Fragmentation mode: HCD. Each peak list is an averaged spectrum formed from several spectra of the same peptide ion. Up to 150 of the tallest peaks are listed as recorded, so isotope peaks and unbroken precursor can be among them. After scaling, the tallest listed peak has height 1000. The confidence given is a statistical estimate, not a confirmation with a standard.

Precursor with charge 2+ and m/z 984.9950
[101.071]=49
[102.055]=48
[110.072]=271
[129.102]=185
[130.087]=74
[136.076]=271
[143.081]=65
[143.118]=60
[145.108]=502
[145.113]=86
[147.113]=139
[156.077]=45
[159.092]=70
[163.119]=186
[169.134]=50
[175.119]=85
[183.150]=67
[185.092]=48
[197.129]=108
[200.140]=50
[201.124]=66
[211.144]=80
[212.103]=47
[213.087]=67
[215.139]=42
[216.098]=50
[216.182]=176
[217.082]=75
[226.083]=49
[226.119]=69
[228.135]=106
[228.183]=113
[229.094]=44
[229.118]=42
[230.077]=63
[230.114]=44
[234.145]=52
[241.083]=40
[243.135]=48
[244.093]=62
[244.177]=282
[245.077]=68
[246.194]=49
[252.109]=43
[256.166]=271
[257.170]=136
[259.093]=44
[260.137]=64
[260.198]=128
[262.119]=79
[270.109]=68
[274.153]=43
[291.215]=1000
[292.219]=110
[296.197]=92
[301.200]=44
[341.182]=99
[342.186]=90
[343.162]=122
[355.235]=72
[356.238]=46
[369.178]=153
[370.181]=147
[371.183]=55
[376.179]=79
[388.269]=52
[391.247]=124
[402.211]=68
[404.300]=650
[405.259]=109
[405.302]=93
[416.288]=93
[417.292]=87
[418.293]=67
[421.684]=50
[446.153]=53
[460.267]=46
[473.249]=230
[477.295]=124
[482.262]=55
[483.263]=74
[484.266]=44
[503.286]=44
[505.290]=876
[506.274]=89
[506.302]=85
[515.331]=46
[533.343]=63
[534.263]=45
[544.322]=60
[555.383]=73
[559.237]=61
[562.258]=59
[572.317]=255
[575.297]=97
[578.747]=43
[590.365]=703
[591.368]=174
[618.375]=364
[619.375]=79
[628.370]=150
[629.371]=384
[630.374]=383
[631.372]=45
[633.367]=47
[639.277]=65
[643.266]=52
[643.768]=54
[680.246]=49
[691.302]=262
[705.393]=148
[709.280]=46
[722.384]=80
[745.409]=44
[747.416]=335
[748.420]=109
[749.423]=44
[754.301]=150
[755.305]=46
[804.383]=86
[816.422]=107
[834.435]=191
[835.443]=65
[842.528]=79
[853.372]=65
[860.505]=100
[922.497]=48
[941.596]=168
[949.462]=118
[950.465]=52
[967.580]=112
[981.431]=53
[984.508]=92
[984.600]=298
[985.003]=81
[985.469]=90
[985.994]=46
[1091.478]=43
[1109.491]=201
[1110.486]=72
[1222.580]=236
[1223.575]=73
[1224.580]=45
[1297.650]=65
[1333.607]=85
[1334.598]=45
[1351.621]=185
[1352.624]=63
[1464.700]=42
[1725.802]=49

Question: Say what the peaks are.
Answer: y(1) (291.215) | y(2) (404.300) | y(3) (533.343) | y(4) (590.365) | y(5) (705.393) | y(6) (834.435) | y(7) (949.462) | y(8) (1109.491) | y(9) (1222.580) | y(10) (1351.621) | y(11) (1464.700) | y(13) (1725.802) | b(1) (244.177) | b(2) (391.247) | b(3) (505.290) | b(4) (618.375) | b(5) (747.416) | b(6) (860.505) | y(3)-H2O (515.331) | y(6)-H2O (816.422) | y(8)-H2O (1091.478) | y(10)-H2O (1333.607) | a(1) (216.182) | a(3) (477.295) | parent++ (985.003) | internal-NI-CO (200.140) | internal-IE-CO (215.139) | internal-DE-CO (217.082) | internal-NI (228.135) | internal-IE (243.135) | internal-DE (245.077) | internal-FN (262.119) | imm E (102.055) | intact tag (145.108) | y(1) 13C (292.219) | y(2) 13C (405.302) | b(3) 13C (506.302) | y(4) 13C (591.368) | b(4) 13C (619.375) | b(5) 13C (748.420) | b(5) 13C2 (749.423) | y(6) 13C (835.443) | y(7) 13C (950.465) | y(8) 13C (1110.486) | y(9) 13C (1223.575) | y(9) 13C2 (1224.580) | y(10)-H2O 13C (1334.598) | y(10) 13C (1352.624)

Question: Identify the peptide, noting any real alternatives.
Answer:
  (itraq4)-VFNIELC(cam)DEDGEIK(itraq4) [99%]

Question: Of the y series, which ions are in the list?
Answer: y1, y2, y3, y4, y5, y6, y7, y8, y9, y10, y11 and y13.

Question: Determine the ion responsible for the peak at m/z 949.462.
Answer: The identity of the m/z 949.462 peak is y(7): the last 7 residues (DEDGEIK), charge 1+.

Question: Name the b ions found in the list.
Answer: b1, b2, b3, b4, b5 and b6.